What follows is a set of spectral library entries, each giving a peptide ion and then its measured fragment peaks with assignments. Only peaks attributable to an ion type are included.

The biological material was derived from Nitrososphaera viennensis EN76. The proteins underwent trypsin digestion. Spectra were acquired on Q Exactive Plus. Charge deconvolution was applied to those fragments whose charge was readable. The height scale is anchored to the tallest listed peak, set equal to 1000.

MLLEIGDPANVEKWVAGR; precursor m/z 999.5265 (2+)
1226.6642 [1000] (y11)
1398.7133 [438] (y13)
1998.0519 [299] (parent)
245.1317 [293] (b2)
487.2587 [272] (b4)
1511.7979 [253] (y14)
358.2158 [155] (b3)
243.1337 [144] (int LE)
217.1368 [140] (a2)
1640.8408 [135] (y15)
1341.6948 [108] (y12)
356.2176 [90] (int LLE)
1753.9250 [85] (y16)
303.1773 [71] (y3)
402.2462 [69] (y4)
588.3248 [68] (y5)
845.4634 [59] (y7)
716.4228 [54] (y6)
1058.5677 [48] (y9)
459.2647 [44] (a4)
1209.6416 [34] (y11-NH3)
772.3911 [34] (b7)
232.1405 [33] (y2)
944.5306 [32] (y8)
600.3405 [28] (b5)
572.3521 [26] (a5)
215.1390 [24] (int LE-CO)
1129.6017 [20] (y10)
286.1397 [20] (int IGD)
175.1186 [19] (y1)
415.1820 [18] (int EIGD)
699.8569 [18] (y13^2+)
227.1754 [18] (int LL)
1381.6851 [15] (y13-NH3)
469.3044 [13] (int LLEI)
469.2455 [12] (b4-H2O)
382.2073 [10] (int PANV)
How sure: very high, 99%

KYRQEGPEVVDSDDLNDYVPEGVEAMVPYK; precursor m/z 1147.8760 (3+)
1219.6042 [1000] (y11)
407.2286 [329] (y3)
2223.0173 [253] (b19)
1960.8829 [116] (b17)
1318.6692 [82] (y12)
1087.5498 [74] (b9)
2206.0137 [63] (b19-NH3)
705.3639 [44] (b5)
512.2355 [44] (int PEGVE)
610.3008 [42] (y11^2+)
284.1240 [40] (int EGP)
1301.6475 [36] (b11)
1710.7913 [32] (y15)
912.4462 [28] (y16^2+)
1186.6163 [25] (b10)
993.4989 [24] (y9)
837.4227 [23] (y7)
261.1223 [21] (int PY)
583.2750 [19] (int PEGVEA)
383.1930 [17] (int GPEV)
593.8177 [17] (b10^2+)
310.1762 [16] (y2)
576.3234 [16] (b4)
988.4803 [15] (b8)
448.2664 [13] (b3)
708.3754 [12] (y6)
1618.7406 [11] (b14)
393.1409 [11] (int NDY)
494.7404 [10] (b8^2+)
How sure: very high, 99%

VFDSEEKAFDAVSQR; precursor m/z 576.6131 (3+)
120.0810 [1000] (F immonium)
219.1494 [759] (a2)
893.4489 [573] (y8)
822.4089 [373] (y7)
560.3146 [265] (y5)
675.3401 [226] (y6)
390.2094 [218] (y3)
1481.6887 [213] (y13)
1628.7539 [160] (y14)
247.1441 [157] (b2)
489.2785 [150] (y4)
175.1185 [104] (y1)
1021.5453 [100] (y9)
314.0981 [99] (int DSE-H2O)
217.0816 [66] (int SE)
1150.5929 [56] (y10)
263.1022 [46] (int FD)
511.2743 [45] (y9^2+)
683.8342 [38] (y12^2+)
461.1525 [30] (int DSEE)
332.1079 [28] (int DSE)
259.0919 [28] (int EE)
373.1833 [28] (y3-NH3)
203.0667 [24] (int DS)
362.1703 [21] (b3)
906.4139 [19] (b8)
346.1251 [18] (int SEE)
How sure: very high, 99%